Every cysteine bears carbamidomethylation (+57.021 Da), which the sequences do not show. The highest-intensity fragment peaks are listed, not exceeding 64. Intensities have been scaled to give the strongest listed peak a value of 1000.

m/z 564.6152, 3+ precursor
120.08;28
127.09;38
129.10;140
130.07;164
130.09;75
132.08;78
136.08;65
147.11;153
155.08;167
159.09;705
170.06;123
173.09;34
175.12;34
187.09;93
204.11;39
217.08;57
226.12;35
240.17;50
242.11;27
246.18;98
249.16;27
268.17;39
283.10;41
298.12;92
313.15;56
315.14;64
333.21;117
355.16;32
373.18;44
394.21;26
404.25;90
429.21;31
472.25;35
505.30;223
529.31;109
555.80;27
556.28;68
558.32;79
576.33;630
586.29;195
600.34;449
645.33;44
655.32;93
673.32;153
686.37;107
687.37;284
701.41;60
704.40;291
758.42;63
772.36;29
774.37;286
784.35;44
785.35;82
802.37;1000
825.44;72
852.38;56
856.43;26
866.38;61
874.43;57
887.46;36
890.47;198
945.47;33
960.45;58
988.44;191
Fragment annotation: 129.10: y1-H2O | 130.09: y1-NH3 | 147.11: y1 | 155.08: int AT-H2O | 159.09: imm(W) | 173.09: int AT | 217.08: b2 | 246.18: y2 | 315.14: int WQ | 333.21: y3 | 373.18: b3 | 404.25: y4 | 472.25: b4 | 505.30: y5 | 558.32: y6-H2O | 576.33: y6 | 586.29: b5 | 645.33: a6 | 655.32: b6-H2O | 673.32: b6 | 686.37: y7-H2O | 687.37: y7-NH3 | 704.40: y7 | 774.37: a7 | 784.35: b7-H2O | 785.35: b7-NH3 | 802.37: b7 | 890.47: y8 | 960.45: a8 | 988.44: b8
Interpretation: TDRVNSEWQATASVK
Estimated probability: 99%
Alternatives: n/a
PTMs: none | Chemical formula: C71H114N22O26 | Calculated mass: 1690.8275 Da | Error: -2.2 ppm | Explained intensity: 72% | Cleavages seen: 13 of 14 | Species: Sordaria macrospora | Precursor neutral mass: 1690.824 Da

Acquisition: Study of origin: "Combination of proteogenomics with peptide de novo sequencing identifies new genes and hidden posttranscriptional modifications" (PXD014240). The sample was taken from Sordaria macrospora. Experimental condition: strain: R19027 (wild type); genotype: wild type; genome: PRJNA391581; material: mycelium; time: 7 days; medium: BMM liquid medium; method: trypsin digestion, pH 8. Digestion: trypsin.